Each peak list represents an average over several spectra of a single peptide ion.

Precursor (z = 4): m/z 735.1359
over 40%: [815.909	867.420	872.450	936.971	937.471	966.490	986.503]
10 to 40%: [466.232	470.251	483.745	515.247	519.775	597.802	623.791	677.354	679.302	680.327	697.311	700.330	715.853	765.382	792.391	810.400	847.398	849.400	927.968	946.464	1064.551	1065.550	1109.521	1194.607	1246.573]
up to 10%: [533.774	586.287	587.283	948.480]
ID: TGGHLGSSLGVVELTVALHYVFNAPQDR
Assignment confidence: near certain, 99%
Chemical formula: C131H205N37O40; Explained intensity: 95%; Cleavages seen: 18 of 27; Order taken from the database: T1-L5, G6-S8, P25-R28
Marked peaks: 466.232 b5, 483.745 b11(2+), 515.247 y4, 586.287 y5, 587.283 y5 iso1, 597.802 b13(2+), 623.791 y10(2+), 679.302 b8-18, 680.327 y11(2+), 697.311 b8, 700.330 y6, 715.853 y12(2+), 765.382 y13(2+), 792.391 b9-18, 810.400 b9, 815.909 y14(2+), 847.398 y7, 849.400 b10-18, 867.420 b10, 872.450 y15(2+), 927.968 y16-18(2+), 936.971 y16(2+), 937.471 y16(2+) iso1, 946.464 y8, 948.480 b11-18, 966.490 b11, 986.503 y17(2+), 1064.551 y19(2+), 1065.550 b12, 1109.521 y9, 1194.607 b13, 1246.573 y10

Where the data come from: The sample comes from Zea mays. The spectra were recorded with CID fragmentation.